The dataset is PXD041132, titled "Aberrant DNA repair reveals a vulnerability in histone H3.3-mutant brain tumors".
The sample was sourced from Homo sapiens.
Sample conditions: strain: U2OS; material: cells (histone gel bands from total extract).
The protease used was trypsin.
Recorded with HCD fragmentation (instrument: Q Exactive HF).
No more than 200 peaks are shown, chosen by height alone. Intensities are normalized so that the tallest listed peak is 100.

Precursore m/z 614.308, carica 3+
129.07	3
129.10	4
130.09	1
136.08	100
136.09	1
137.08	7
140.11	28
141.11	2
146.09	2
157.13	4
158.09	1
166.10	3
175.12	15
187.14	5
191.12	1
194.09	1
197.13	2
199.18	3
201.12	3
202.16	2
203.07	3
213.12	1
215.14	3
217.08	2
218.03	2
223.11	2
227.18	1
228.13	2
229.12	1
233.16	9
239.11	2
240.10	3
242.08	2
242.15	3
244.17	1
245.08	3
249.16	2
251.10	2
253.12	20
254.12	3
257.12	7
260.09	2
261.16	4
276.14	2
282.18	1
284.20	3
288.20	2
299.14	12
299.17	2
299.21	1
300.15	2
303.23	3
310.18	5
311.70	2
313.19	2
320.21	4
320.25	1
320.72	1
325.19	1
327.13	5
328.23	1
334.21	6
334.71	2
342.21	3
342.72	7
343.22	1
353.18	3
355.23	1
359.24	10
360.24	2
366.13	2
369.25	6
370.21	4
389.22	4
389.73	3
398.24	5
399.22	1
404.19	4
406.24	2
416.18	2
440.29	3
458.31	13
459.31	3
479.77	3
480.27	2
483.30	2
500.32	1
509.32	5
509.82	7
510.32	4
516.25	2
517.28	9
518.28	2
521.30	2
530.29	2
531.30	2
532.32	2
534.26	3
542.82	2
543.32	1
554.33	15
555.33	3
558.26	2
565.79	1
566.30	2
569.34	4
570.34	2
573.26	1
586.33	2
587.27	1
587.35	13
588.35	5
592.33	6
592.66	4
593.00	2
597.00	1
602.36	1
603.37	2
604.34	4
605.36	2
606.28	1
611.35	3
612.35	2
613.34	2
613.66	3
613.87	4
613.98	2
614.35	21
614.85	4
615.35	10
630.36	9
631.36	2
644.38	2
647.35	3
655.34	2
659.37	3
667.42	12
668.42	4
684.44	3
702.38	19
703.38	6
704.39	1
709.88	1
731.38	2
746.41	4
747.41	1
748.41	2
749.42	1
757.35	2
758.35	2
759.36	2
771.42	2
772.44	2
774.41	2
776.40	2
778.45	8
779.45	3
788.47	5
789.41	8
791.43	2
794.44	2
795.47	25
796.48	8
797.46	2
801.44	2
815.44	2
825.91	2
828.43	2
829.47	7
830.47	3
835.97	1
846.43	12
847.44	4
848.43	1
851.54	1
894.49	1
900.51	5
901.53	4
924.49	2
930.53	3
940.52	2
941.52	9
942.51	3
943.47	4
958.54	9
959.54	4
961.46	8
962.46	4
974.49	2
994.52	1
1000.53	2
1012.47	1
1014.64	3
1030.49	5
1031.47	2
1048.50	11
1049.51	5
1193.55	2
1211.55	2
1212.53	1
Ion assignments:
  175.12 y1
  359.24 y2
  458.31 y3
  587.35 y4
  702.38 y5
  789.41 y6
  846.43 y7
  961.46 y8
  1048.50 y9
  1211.55 y10
  606.28 y10++
  261.16 b2
  389.22 b3
  517.28 b4
  630.36 b5
  158.09 y1-NH3
  342.21 y2-NH3
  569.34 y4-H2O
  828.43 y7-H2O
  1030.49 y9-H2O
  1031.47 y9-NH3
  1193.55 y10-H2O
  776.40 b6-NH3
  233.16 a2
  602.36 a5
  201.12 EV-CO internal
  203.07 SD internal
  217.08 DE-CO internal
  223.11 YS-CO internal
  229.12 EV internal
  242.08 SDG-H2O internal
  242.15 QI internal
  245.08 DE internal
  251.10 YS internal
  257.12 QQ internal
  260.09 SDG internal
  276.14 FQ internal
  284.20 VK[Propionyl] internal
  366.13 YSD internal
  370.21 QQI internal
  404.19 FQQ internal
  136.08 Imm-Y
  137.08 Imm-Y iso1
  360.24 y2 iso1
  459.31 y3 iso1
  518.28 b4 iso1
  570.34 y4-H2O iso1
  631.36 b5 iso1
  703.38 y5 iso1
  704.39 y5 iso2
  847.44 y7 iso1
  962.46 y8 iso1
  1049.51 y9 iso1
Best candidate: LFQQIYSDGSDEVK[Propionyl]R
Probability: 90%
Competing matches: n/a
Mods: propionylation on K14
Theoretical neutral mass: 1839.9003 Da
Explained intensity: 41%
Bond coverage: 13 of 14
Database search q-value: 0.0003
Protein: Protein SGT1 homolog (SUGT1, Q9Y2Z0)
Location: 312-326
Organism: Homo sapiens
Precursor neutral mass: 1839.902 Da
Stretches of unproven order: L1-F2